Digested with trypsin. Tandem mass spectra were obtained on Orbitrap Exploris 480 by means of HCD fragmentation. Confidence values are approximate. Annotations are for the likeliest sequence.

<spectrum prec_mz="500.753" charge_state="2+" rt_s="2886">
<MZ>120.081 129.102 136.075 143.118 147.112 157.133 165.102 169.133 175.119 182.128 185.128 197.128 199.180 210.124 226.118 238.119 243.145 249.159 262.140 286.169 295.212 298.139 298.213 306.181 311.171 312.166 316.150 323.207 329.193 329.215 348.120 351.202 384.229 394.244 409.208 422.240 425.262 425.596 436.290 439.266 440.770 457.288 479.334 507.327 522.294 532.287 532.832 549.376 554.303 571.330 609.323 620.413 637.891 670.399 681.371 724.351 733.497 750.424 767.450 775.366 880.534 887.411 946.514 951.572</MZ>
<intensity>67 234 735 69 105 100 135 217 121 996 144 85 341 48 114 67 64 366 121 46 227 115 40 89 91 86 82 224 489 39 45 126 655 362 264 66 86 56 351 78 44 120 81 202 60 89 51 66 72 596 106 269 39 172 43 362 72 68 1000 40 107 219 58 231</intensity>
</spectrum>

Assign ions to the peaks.
147.112 is y1; 262.140 is y2; 409.208 is y3; 522.294 is y4; 609.323 is y5; 724.351 is y6; 887.411 is y7; 129.102 is y1-H2O; 249.159 is a2; 298.139 is int DSI-H2O; 316.150 is int DSI; 120.081 is immonium F; 136.075 is immonium Y

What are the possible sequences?
LYDSIFDK 99%

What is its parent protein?
EF-hand domain-containing protein (LOC107925627, A0A1U8LF85, Gossypium hirsutum), residues 73 to 80 (other genes whose proteins hold it: 3).

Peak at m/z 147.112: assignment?
The peak at m/z 147.112 is y1: the last residue (K), charge 1+.